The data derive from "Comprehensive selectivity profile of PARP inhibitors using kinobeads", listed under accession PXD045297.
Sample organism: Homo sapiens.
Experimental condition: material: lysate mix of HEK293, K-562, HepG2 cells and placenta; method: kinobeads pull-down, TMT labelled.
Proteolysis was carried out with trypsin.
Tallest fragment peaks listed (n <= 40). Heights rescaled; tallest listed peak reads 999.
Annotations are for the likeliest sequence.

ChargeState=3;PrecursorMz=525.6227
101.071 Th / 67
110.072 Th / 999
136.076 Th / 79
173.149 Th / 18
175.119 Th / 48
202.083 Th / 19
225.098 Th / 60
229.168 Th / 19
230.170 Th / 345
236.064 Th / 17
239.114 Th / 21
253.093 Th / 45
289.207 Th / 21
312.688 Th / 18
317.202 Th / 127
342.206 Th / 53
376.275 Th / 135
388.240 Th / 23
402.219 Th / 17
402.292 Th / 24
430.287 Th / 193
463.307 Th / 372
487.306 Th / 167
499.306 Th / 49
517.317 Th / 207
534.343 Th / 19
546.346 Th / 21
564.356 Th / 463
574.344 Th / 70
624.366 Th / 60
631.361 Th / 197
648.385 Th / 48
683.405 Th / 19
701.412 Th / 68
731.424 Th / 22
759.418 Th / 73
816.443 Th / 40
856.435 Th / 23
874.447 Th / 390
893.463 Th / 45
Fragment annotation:
* 101.071 = immonium Q
* 110.072 = immonium H
* 202.083 = SN internal
* 225.098 = DH-CO internal
* 230.170 = cleaved tag
* 239.114 = HT internal
* 253.093 = DH internal
* 289.207 = a1+
* 317.202 = b1+
* 342.206 = y4-H2O++
* 376.275 = y1+
* 402.292 = a2+
* 430.287 = b2+
* 463.307 = y2+
* 499.306 = b3-H2O+
* 517.317 = b3+
* 546.346 = y3-H2O+
* 564.356 = y3+
* 631.361 = b4+
* 683.405 = y4-H2O+
* 701.412 = y4+
* 731.424 = a5+
* 759.418 = b5+
* 816.443 = y5+
* 856.435 = b6-H2O+
* 874.447 = b6+
Sequence: [+229.1629]-SLSNQDHTSK[+229.1629], probability 0.99
Molecular formula: C60[13C]8H113N17[15N]2O23
Calculated monoisotopic mass: 1573.8466 Da
Error: -0.2 ppm
Protein: eIF-2-alpha kinase GCN2 (EIF2AK4, Q9P2K8)
Position in protein: 205-214
Species: Homo sapiens
Specificity: one end was not made by the enzyme
Order taken from the database: none